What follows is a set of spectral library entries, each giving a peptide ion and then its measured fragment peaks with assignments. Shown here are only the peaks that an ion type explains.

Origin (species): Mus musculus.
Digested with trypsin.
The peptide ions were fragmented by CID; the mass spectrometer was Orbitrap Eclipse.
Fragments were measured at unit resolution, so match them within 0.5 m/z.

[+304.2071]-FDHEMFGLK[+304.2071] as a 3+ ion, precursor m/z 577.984
641.55, 100 <b8(2+)>
451.32, 92 <y1>
584.82, 67 <b7(2+)>
556.20, 66 <b6(2+)>
482.88, 58 <b5(2+)>
417.19, 51 <b4(2+)>
621.47, 33 <y3>
768.44, 25 <y4>
352.61, 19 <b3(2+)>
899.60, 18 <y5>
564.69, 16 <y2>
640.75, 9 <y8(2+)>
769.38, 8 <y4 isotope>
900.47, 6 <y5 isotope>
704.55, 5 <b3>
Conf.: 0.99